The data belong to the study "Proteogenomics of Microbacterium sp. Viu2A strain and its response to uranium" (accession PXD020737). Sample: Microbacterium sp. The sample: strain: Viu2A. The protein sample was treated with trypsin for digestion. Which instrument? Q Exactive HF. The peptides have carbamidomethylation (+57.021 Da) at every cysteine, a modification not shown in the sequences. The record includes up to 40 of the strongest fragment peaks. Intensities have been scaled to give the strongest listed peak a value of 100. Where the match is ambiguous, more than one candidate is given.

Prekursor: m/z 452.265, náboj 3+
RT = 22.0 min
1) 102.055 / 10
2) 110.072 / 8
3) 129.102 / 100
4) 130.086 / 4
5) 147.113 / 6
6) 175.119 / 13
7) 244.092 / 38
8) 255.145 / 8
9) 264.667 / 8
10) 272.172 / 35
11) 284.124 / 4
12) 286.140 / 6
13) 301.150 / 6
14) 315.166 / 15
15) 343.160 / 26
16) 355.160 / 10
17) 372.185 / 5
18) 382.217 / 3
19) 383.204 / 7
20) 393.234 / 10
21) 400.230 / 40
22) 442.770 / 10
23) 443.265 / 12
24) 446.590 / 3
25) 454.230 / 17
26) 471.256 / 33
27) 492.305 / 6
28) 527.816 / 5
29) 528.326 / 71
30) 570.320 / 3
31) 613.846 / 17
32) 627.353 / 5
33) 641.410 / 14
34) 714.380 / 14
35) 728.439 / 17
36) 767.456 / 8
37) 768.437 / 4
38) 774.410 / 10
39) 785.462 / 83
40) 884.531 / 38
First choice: KGDAVVGSIKQPR (near certain)
PTMs: none | Formula: C58H103N19O18 | Stretches of unproven order: G2-D3
Interpreted peaks:
175.119  y1
244.092  internal-GDA
255.145  y2-NH3
264.667  y4++
272.172  y2
284.124  b3-NH3
286.140  internal-DAV
301.150  b3
343.160  internal-GDAV
355.160  b4-NH3
372.185  b4
382.217  y3-H2O
383.204  y3-NH3
393.234  y7++
400.230  y3
442.770  y8++
443.265  a5
446.590  prec-NH3+++
454.230  b5-NH3
471.256  b5
492.305  y9++
527.816  y10++
528.326  y4
570.320  b6
613.846  y12++
627.353  b7
641.410  y5
714.380  b8
728.439  y6
767.456  y7-H2O
768.437  y7-NH3
785.462  y7
884.531  y8